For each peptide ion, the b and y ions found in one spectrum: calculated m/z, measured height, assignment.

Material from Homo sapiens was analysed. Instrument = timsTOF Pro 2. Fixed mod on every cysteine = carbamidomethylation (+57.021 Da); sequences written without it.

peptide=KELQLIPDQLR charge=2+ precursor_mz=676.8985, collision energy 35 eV
m=1224.695;h=649 (y10)
m=854.509;h=914 (y7)
m=741.425;h=609 (y6)
m=725.456;h=649 (b6)
m=628.341;h=1000 (y5)
m=612.372;h=629 (b5)
m=499.287;h=437 (b4)
m=416.262;h=695 (y3)

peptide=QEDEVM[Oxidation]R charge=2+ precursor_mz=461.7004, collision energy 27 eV
m=794.335;h=937 (y6)
m=665.292;h=644 (y5)
m=550.265;h=318 (y4)
m=502.178;h=834 (b4)
m=421.223;h=497 (y3)
m=322.154;h=1000 (y2)

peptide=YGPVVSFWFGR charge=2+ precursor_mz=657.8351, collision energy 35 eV
m=1151.600;h=320 (y10)
m=1094.578;h=727 (y9)
m=997.525;h=727 (y8)
m=898.457;h=814 (y7)
m=799.389;h=936 (y6)
m=712.357;h=564 (y5)
m=565.288;h=640 (y4)
m=516.282;h=70 (b5)
m=417.213;h=890 (b4)
m=379.209;h=1000 (y3)
m=318.145;h=657 (b3)

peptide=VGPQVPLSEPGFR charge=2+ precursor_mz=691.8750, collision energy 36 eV
m=1283.674;h=392 (y12)
m=1001.541;h=370 (y9)
m=907.488;h=663 (b9)
m=902.473;h=1000 (y8)
m=805.420;h=619 (y7)
m=692.336;h=762 (y6)
m=691.414;h=475 (b7)
m=481.277;h=1000 (b5)
m=476.262;h=983 (y4)
m=382.208;h=55 (b4)

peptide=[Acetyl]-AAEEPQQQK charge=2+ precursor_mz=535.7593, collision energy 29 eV
m=957.464;h=306 (y8)
m=886.427;h=445 (y7)
m=796.347;h=498 (b7)
m=757.384;h=430 (y6)
m=628.341;h=1000 (y5)
m=531.289;h=441 (y4)
m=443.177;h=581 (b4)
m=314.135;h=400 (b3)

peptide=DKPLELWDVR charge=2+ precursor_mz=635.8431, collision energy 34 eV
m=1027.557;h=1000 (y8)
m=997.499;h=778 (b8)
m=930.504;h=430 (y7)
m=817.420;h=578 (y6)
m=696.393;h=570 (b6)
m=688.378;h=556 (y5)
m=274.187;h=859 (y2)